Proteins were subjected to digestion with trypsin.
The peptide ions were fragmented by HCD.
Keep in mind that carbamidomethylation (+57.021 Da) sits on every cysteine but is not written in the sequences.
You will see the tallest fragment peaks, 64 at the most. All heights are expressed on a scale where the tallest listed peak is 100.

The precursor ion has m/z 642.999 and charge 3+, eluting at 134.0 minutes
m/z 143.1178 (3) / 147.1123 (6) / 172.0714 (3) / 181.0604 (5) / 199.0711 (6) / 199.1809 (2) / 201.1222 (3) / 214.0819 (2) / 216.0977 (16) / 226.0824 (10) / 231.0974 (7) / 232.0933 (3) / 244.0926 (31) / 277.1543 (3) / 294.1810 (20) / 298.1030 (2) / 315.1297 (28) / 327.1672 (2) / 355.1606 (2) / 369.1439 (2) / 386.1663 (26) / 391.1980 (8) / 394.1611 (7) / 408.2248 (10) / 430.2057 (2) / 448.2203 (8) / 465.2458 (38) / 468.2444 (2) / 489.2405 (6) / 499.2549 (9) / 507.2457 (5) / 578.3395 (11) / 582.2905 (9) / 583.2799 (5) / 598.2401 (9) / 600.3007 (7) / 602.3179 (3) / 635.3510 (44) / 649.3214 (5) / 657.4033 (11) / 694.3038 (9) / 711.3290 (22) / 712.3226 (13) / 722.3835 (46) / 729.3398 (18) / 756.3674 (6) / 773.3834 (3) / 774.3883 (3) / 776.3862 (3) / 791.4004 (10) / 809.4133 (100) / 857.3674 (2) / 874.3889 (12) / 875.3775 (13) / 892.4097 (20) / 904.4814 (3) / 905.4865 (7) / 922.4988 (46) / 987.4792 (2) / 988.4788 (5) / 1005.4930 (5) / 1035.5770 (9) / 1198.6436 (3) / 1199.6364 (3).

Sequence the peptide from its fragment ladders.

Charge 3+ and m/z 642.999 put the neutral mass of the precursor at 1925.975 Da.

The y series is read from the C-terminus and starts from water plus a proton (19.018):
y1 147.1123: +128.0945 = K
y2 294.1810: +147.0687 = F
y3 408.2248: +114.0438 = N
y4 465.2458: +57.0210 = G
y6 635.3510: +170.1052 = a gap that could be A + V, or G + L/I
y7 722.3835: +87.0325 = S
y8 809.4133: +87.0298 = S
y9 922.4988: +113.0855 = L/I
y10 1035.5770: +113.0782 = L/I
y11 1198.6436: +163.0666 = Y
MH+ - last y ion: 728.34 = an open gap

Series: b; read from: N-terminus; start: a proton (1.007):
b2 244.0926: +243.0853 = a gap that could be D + Q, or E + N, or G + W
b3 315.1297: +71.0371 = A
b4 386.1663: +71.0366 = A
b5 499.2549: +113.0886 = L/I
b6 600.3007: +101.0458 = T
b7 729.3398: +129.0391 = E
b8 892.4097: +163.0699 = Y
b9 1005.4930: +113.0833 = L/I

From these steps alone: {243.0853}AALTEYLLSS{170.1052}GNFK. Read L as L or I.

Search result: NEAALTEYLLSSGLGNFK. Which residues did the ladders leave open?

243.0853 = NE (calculated 243.086)
170.1052 = GL (calculated 170.106)
Whole peptide: calculated 1925.973 Da, measured 1925.975.

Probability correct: 99%
Ion assignments: 147.11 [y1], 172.07 [GN internal], 201.12 [LS internal], 214.08 [SSG-18 internal], 216.10 [a2], 226.08 [b2-18], 231.10 [TE internal], 232.09 [SSG internal], 244.09 [b2], 277.15 [y2-17], 294.18 [y2], 298.10 [b3-17], 315.13 [b3], 369.14 [b4-17], 386.17 [b4], 391.20 [y3-17], 394.16 [TEY internal], 408.22 [y3], 448.22 [y4-17], 465.25 [y4], 499.25 [b5], 507.25 [LTEY internal], 582.29 [b6-18], 583.28 [b6-17], 600.30 [b6], 635.35 [y6], 711.33 [b7-18], 712.32 [b7-17], 722.38 [y7], 729.34 [b7], 791.40 [y8-18], 809.41 [y8], 874.39 [b8-18], 875.38 [b8-17], 892.41 [b8], 904.48 [y9-18], 922.50 [y9], 987.48 [b9-18], 1005.49 [b9], 1035.58 [y10], 1198.64 [y11], 1199.64 [y11 iso1]